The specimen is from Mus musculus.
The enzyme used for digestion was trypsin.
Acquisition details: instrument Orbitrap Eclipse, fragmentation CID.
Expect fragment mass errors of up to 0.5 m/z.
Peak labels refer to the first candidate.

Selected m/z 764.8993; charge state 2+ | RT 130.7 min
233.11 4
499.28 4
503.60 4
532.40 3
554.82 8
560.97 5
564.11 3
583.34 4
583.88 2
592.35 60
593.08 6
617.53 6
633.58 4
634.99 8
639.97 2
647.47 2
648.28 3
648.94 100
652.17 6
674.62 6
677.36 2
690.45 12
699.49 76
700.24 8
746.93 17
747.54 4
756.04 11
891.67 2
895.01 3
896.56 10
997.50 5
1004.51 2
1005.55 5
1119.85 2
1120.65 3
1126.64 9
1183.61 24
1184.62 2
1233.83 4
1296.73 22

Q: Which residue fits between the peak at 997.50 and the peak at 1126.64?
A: Between the peaks lies a gap of 129.14, matching glutamate (E), for which the residue mass is 129.04.

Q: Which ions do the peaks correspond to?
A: b8+ (1183.61); b9+ (1296.73); p-H2O++ (756.04); b5+ (896.56); b7+ (1126.64); b6+ (997.50); y2+ (233.11); y6+ (633.58); b4-H2O+ (747.54); y5+ (532.40); b8+ isotope (1184.62)

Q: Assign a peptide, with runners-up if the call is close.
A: (+304.21)-MTDIMTEGITI
Reliability: 0.99
Competing matches: nothing close

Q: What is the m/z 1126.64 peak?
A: Ion: b7+. m/z: 1126.64. Corresponds to the first 7 residues (MTDIMTE), charge 1+.

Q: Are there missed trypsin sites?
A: No, none.